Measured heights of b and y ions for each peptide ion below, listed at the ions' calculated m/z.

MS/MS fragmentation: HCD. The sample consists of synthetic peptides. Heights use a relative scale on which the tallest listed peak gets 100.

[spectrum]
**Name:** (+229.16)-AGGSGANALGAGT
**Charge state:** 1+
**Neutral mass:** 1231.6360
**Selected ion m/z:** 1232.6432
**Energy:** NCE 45
m/z Intensität Zuordnung
120.066 2 y1
177.087 4 y2
301.207 100 b1
358.229 60 b2
415.250 59 b3
502.282 71 b4
559.304 98 b5
630.341 55 b6
744.384 95 b7
815.421 13 b8
928.505 2 b9

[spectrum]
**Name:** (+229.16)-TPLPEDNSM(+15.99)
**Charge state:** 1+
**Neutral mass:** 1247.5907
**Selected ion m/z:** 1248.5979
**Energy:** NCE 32
m/z Intensität Zuordnung
166.053 1 y1
253.085 2 y2
331.218 61 b1
367.128 1 y3
428.271 3 b2
482.155 2 y4
541.355 100 b3
638.407 1 b4
708.250 42 y6
767.450 16 b5
821.335 2 y7
882.477 59 b6
918.387 12 y8
996.520 12 b7
1083.552 9 b8

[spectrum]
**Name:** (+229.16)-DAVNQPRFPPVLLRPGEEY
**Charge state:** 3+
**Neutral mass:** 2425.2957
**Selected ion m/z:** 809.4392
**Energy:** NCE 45
m/z Intensität Zuordnung
182.081 20 y1
345.197 100 b1
416.234 96 b2
505.783 57 b7++
515.303 98 b3
579.317 33 b8++
594.241 33 y5
627.843 15 b9++
629.346 72 b4
725.904 49 b11++
750.342 11 y6
757.404 56 b5
782.446 20 b12++
854.457 6 b6
863.426 11 y7
976.510 18 y8
1041.560 7 y18++
1075.578 8 y9
1172.631 29 y10
1269.684 45 y11
1416.752 9 y12

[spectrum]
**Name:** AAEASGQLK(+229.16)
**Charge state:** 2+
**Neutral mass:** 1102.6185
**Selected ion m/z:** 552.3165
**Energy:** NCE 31
m/z Intensität Zuordnung
143.081 39 b2
272.124 55 b3
343.161 21 b4
376.276 89 y1
430.193 8 b5
481.279 6 y7++
489.360 82 y2
617.418 26 y3
674.440 76 y4
761.472 100 y5
832.509 29 y6

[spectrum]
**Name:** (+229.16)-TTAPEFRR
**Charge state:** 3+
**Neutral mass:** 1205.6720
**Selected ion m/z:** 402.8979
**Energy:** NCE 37
m/z Intensität Zuordnung
175.119 82 y1
239.648 94 y3++
331.218 44 b1
352.696 28 y5++
432.266 100 b2
438.737 13 y7++
478.288 8 y3
503.303 84 b3
516.787 8 b7++
607.331 7 y4
704.384 26 y5
729.398 24 b5
775.421 6 y6
876.466 8 y7

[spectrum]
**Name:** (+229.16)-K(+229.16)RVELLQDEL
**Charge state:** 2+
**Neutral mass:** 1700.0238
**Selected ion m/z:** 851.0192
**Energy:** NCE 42
m/z Intensität Zuordnung
132.102 6 y1
542.866 27 b5++
599.408 24 b6++
663.437 25 b7++
720.951 100 b8++
743.529 3 b2
785.472 8 b9++
971.640 9 b4
1084.724 4 b5
1197.808 5 b6

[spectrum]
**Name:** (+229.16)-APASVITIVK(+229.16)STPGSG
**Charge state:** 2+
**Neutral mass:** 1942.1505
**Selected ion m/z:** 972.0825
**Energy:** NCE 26
m/z Intensität Zuordnung
301.207 35 b1
317.146 8 y4
418.193 2 y5
469.297 3 b3
505.225 1 y6
556.329 5 b4
655.398 11 b5
719.974 17 b10++
763.490 13 b11++
768.482 8 b6
814.013 100 b12++
821.982 10 y15++
862.483 11 y7
869.529 4 b7
891.050 6 b14++
934.567 19 b15++
961.552 11 y8
982.613 7 b8
1074.636 2 y9
1081.682 5 b9
1175.683 9 y10
1288.767 6 y11
1627.019 2 b12
1642.958 11 y15

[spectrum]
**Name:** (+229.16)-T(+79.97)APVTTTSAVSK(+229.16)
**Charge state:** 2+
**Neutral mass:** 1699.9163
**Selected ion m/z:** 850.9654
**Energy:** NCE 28
m/z Intensität Zuordnung
376.276 23 y1
411.184 100 b1
463.308 49 y2
482.221 56 b2
562.376 18 y3
610.358 4 y10++
633.413 13 y4
645.877 2 y11++
678.343 13 b4
720.445 18 y5
779.390 2 b5
821.493 21 y6
922.541 17 y7
1023.588 21 y8
1122.657 4 y9
1139.555 3 b9
1219.710 84 y10
1238.623 6 b10
1290.747 45 y11

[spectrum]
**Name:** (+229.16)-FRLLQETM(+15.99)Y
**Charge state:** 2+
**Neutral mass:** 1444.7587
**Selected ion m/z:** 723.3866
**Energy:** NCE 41
m/z Intensität Zuordnung
182.081 38 y1
329.117 8 y2
377.239 19 b1
380.258 19 b4++
444.287 81 b5++
508.808 100 b6++
533.340 25 b2
559.332 55 b7++
632.850 3 b8++
646.424 11 b3
759.508 31 b4
887.566 30 b5
1016.609 33 b6
1117.657 11 b7

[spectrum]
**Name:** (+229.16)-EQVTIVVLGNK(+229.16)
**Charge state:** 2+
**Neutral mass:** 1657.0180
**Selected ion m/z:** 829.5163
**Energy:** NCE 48
m/z Intensität Zuordnung
359.213 100 b1
376.276 14 y1
487.271 93 b2
490.319 7 y2
547.340 14 y3
586.340 34 b3
660.424 9 y4
687.387 42 b4
759.493 3 y5
800.472 13 b5
858.561 1 y6
899.540 7 b6
998.608 1 b7

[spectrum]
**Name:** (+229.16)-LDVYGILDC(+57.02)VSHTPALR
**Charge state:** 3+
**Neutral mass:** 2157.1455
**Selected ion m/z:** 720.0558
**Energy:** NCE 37
m/z Intensität Zuordnung
175.119 19 y1
288.203 2 y2
343.254 7 b1
347.703 5 y6++
359.240 2 y3
391.219 6 y7++
440.754 2 y8++
456.293 48 y4
458.281 32 b2
520.769 6 y9++
557.350 64 b3
578.282 3 y10++
634.824 3 y11++
694.399 25 y6
720.413 35 b4
777.434 100 b5
781.432 58 y7
801.413 2 b12++
851.937 2 b13++
880.500 15 y8
890.518 53 b6
1003.603 10 b7
1040.531 13 y9
1118.630 19 b8
1155.557 17 y10
1268.642 7 y11
1278.660 5 b9
1377.729 2 b10
1438.747 2 y13
1464.761 2 b11